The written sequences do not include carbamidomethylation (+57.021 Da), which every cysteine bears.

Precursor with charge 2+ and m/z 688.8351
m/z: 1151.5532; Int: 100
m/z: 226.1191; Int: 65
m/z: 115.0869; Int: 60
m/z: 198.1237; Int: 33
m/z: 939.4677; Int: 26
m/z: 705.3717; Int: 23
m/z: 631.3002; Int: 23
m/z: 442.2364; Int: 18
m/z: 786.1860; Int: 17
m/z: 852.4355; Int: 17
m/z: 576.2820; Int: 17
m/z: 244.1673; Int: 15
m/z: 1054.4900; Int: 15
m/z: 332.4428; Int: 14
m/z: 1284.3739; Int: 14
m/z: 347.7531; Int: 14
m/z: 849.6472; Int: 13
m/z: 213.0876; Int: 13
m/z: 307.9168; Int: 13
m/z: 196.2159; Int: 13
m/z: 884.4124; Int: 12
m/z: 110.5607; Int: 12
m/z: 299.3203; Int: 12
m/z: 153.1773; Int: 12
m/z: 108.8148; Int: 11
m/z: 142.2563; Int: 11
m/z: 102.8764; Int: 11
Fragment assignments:
198.1237 → a2
213.0876 → int. PD
226.1191 → b2
576.2820 → y10++
631.3002 → y11-H2O++
705.3717 → y6
852.4355 → y7
939.4677 → y8
1054.4900 → y9
1151.5532 → y10
Putative peptide: PQPDSFLVCASR 90%
Mods: only the fixed ones
Molecular formula: C59H93N17O19S
Calculated mass: 1375.6554 Da
Precursor mass error: +0.2 ppm
Protein: Pseudouridine-5'-phosphatase (PUDP, A0A671YEZ5)

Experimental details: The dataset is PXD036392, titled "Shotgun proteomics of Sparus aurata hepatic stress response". Biological source: Sparus aurata. Conditions of this sample: material: liver; trial: net handling; time: 45 days. Digested with trypsin. The instrument used was Q Exactive.